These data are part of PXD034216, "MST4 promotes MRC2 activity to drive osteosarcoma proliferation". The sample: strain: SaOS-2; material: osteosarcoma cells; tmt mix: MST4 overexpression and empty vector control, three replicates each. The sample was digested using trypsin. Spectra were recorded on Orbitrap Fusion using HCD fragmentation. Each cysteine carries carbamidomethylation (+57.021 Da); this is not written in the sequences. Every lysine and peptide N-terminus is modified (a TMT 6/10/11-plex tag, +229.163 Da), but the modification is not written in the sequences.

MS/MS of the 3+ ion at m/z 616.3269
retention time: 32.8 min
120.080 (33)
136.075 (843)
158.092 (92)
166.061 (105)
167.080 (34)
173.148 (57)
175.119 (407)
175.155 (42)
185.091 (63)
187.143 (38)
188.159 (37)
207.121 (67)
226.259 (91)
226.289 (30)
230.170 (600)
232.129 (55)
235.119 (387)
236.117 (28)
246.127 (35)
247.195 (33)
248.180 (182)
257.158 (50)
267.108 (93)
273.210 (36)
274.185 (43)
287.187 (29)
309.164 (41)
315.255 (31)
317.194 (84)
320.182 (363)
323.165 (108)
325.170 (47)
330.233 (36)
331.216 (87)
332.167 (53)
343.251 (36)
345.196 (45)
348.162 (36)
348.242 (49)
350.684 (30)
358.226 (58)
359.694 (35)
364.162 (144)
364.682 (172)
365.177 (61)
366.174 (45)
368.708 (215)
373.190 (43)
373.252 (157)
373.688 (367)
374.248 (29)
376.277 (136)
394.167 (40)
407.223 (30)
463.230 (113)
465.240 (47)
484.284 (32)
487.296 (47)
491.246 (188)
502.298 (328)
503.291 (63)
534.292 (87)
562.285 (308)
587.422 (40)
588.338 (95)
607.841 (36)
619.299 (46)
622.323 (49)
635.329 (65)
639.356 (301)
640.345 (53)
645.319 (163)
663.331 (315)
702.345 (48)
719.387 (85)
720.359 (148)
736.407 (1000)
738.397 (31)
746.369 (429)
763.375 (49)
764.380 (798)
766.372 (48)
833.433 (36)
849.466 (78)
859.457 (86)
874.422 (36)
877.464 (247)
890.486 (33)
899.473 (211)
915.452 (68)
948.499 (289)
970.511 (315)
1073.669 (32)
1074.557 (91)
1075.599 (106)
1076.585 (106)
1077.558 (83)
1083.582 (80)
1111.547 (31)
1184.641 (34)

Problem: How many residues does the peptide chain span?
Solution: 14 residues long.

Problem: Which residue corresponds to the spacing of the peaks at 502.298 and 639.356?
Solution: The two peaks differ by 137.058; this matches histidine (H), residue mass 137.059.

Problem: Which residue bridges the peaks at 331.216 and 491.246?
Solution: The distance between the peaks is 160.030, which fits the residue mass of cysteine (C) with carbamidomethylation, 160.031.

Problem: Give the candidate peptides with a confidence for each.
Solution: TCATTIAYPHEVVR
Probability correct: 99%
Not ruled out: nothing close

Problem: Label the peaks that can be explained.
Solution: 736.41 y6, 136.08 immonium Y, 764.38 b5, 230.17 tag ion, 746.37 b5-H2O, 175.12 y1, 235.12 int PH, 320.18 y5²⁺, 502.30 y4, 970.51 y8, 663.33 b4, 562.29 b3, 639.36 y5, 948.50 b7, 877.46 b6, 368.71 y6²⁺, 899.47 y7, 491.25 b2, 645.32 b4-H2O, 373.25 y3, 364.16 int PHE, 463.23 int PHEV, 267.11 int HE, 158.09 y1-NH3, 534.29 a3, 331.22 b1, 859.46 b6-H2O, 719.39 y6-NH3, 1083.58 y9, 849.47 a6, 257.16 y2-NH3, 622.32 y5-NH3, 366.17 int HEV, 274.19 y2, 1184.64 y10, 484.28 y4-H2O

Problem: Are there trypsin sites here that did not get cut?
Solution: No missed cleavages.